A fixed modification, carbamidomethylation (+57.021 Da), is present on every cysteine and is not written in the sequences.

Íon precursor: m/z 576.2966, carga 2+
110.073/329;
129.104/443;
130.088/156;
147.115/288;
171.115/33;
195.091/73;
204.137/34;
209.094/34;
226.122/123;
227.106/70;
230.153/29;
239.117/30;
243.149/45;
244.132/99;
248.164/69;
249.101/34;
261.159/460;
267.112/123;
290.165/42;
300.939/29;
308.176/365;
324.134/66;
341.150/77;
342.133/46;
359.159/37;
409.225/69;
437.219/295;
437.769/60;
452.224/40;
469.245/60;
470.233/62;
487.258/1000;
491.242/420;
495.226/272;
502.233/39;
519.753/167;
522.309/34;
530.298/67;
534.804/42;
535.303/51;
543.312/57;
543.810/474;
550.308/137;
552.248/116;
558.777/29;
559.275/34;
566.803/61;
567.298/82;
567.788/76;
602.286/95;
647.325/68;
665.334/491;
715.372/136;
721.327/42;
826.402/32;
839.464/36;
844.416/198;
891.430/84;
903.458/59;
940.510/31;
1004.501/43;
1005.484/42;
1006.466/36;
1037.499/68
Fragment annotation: 147.115 [y1], 261.159 [y2], 487.258 [y4], 602.286 [y5], 715.372 [y6], 844.416 [y7], 491.242 [y8(2+)], 519.753 [y9(2+)], 171.115 [b2], 308.176 [b3], 437.219 [b4], 550.308 [b5], 665.334 [b6], 891.430 [b8], 1005.484 [b9], 129.104 [y1-H2O], 130.088 [y1-NH3], 243.149 [y2-H2O], 244.132 [y2-NH3], 469.245 [y4-H2O], 470.233 [y4-NH3], 826.402 [y7-H2O], 290.165 [b3-H2O], 647.325 [b6-H2O], 409.225 [a4], 522.309 [a5], 567.788 [precursor-NH3(2+)], 195.091 [int GH], 209.094 [int PE-H2O], 227.106 [int PE], 239.117 [int HE-CO], 249.101 [int HE-H2O], 267.112 [int HE], 324.134 [int GHE], 341.150 [int PEN], 342.133 [int DPE], 495.226 [int HEID], 110.073 [imm. H]
Leading candidate: LGHEIDPENK (0.99)
Mods: none | Mass error: +14.6 ppm | Explained intensity: 79% | Bonds covered: 8 of 9 | Organism: Carnobacterium divergens

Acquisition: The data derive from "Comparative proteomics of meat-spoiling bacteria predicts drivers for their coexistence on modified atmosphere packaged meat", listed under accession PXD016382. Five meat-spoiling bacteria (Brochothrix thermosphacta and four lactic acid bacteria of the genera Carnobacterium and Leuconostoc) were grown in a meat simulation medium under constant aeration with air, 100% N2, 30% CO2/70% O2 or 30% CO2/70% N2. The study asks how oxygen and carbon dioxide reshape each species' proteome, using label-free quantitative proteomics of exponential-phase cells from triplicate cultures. The sample: material: bacterial cells; medium: meat simulation medium; time: exponential growth phase. Digested with trypsin. Tandem mass spectra were obtained on Q Exactive HF-X by means of HCD fragmentation.